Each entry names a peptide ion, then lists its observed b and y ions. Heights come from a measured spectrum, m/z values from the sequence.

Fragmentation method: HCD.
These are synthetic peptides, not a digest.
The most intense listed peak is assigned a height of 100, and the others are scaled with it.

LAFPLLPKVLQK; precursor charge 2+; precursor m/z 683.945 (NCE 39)
```text
147.113/9.1 <y1+>,
185.128/41.9 <b2+>,
275.171/7.7 <y2+>,
332.197/3.9 <b3+>,
356.739/5.4 <y6++>,
388.255/18.0 <y3+>,
413.281/4.2 <y7++>,
429.250/4.7 <b4+>,
469.823/1.2 <y8++>,
487.324/15.0 <y4+>,
518.350/15.6 <y9++>,
542.334/2.7 <b5+>,
591.884/2.2 <y10++>,
615.419/6.6 <y5+>,
655.418/1.4 <b6+>,
712.472/100.0 <y6+>,
825.556/26.6 <y7+>,
938.640/12.7 <y8+>,
979.634/1.1 <b9+>,
1035.693/25.9 <y9+>,
1182.761/2.3 <y10+>,
1253.798/0.5 <y11+>
```

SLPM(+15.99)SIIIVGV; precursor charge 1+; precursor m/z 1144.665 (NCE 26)
```text
445.212/50.6 <b4+>,
532.244/13.3 <b5+>,
645.328/48.5 <b6+>,
758.412/100.0 <b7+>,
871.496/81.1 <b8+>,
944.549/63.3 <y9+>,
970.564/56.7 <b9+>,
1027.586/29.1 <b10+>
```

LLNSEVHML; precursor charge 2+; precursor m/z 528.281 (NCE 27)
```text
132.102/28.5 <y1+>,
227.175/40.0 <b2+>,
341.218/6.3 <b3+>,
397.214/30.4 <b7++>,
400.201/29.3 <y3+>,
499.270/11.0 <y4+>,
715.344/24.7 <y6+>,
829.387/100.0 <y7+>,
942.471/17.8 <y8+>
```

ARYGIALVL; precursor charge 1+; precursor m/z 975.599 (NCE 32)
```text
228.146/51.8 <b2+>,
391.209/17.8 <b3+>,
561.314/18.6 <b5+>,
632.352/38.0 <b6+>,
745.436/58.8 <b7+>,
844.504/100.0 <b8+>
```

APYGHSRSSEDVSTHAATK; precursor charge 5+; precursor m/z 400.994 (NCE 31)
```text
147.113/59.5 <y1+>,
169.097/16.6 <b2+>,
248.160/52.2 <y2+>,
264.150/68.1 <y5++>,
314.674/20.2 <y6++>,
319.198/49.1 <y3+>,
358.190/55.9 <y7++>,
390.235/100.0 <y4+>,
407.725/15.9 <y8++>,
465.238/11.4 <y9++>,
472.223/11.2 <b9++>,
527.294/61.9 <y5+>,
537.910/22.3 <b15+++>,
538.261/39.1 <y15+++>,
557.268/71.0 <y16+++>,
594.257/42.2 <b11++>,
611.622/47.4 <y17+++>,
628.341/36.4 <y6+>,
715.373/64.0 <y7+>,
738.358/11.1 <y14++>,
835.398/11.9 <y16++>
```

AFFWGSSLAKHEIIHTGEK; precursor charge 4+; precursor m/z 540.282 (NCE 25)
```text
147.113/4.9 <y1+>,
219.113/35.3 <b2+>,
366.181/7.6 <b3+>,
434.225/3.4 <y4+>,
463.751/1.5 <y8++>,
517.283/3.3 <y14+++>,
532.280/5.9 <y9++>,
536.290/48.4 <y15+++>,
571.283/2.7 <y5+>,
596.328/2.0 <y10++>,
598.316/56.3 <y16+++>,
631.846/3.0 <y11++>,
647.339/100.0 <y17+++>,
681.336/1.8 <b12++>,
684.367/3.6 <y6+>,
688.388/3.7 <y12++>,
696.362/7.5 <y18+++>,
731.904/5.1 <y13++>,
775.420/5.9 <y14++>,
797.452/3.8 <y7+>,
803.931/71.4 <y15++>,
896.971/12.1 <y16++>,
1063.553/2.4 <y9+>,
1361.664/1.6 <b12+>
```

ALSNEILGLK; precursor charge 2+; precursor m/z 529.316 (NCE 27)
```text
147.113/4.7 <y1+>,
185.128/26.7 <b2+>,
260.197/1.9 <y2+>,
272.160/3.5 <b3+>,
317.218/10.8 <y3+>,
393.740/0.3 <y7++>,
430.302/8.3 <y4+>,
437.256/4.4 <y8++>,
493.798/5.7 <y9++>,
515.246/1.6 <b5+>,
543.386/7.1 <y5+>,
628.330/0.8 <b6+>,
672.429/7.2 <y6+>,
741.414/0.4 <b7+>,
786.472/13.7 <y7+>,
798.436/0.4 <b8+>,
873.504/100.0 <y8+>,
911.520/0.3 <b9+>,
986.588/1.9 <y9+>
```

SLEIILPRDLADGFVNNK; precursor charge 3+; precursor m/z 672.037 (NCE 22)
```text
147.113/2.3 <y1+>,
201.123/39.9 <b2+>,
261.156/6.5 <y2+>,
311.171/2.1 <y5++>,
330.166/44.6 <b3+>,
397.196/2.6 <y7++>,
443.250/24.2 <b4+>,
474.267/3.7 <y4+>,
556.334/14.8 <b5+>,
621.336/3.2 <y5+>,
669.418/8.8 <b6+>,
673.347/58.2 <y12++>,
678.357/8.9 <y6+>,
729.889/57.3 <y13++>,
786.431/100.0 <y14++>,
842.973/64.3 <y15++>,
907.494/85.0 <y16++>
```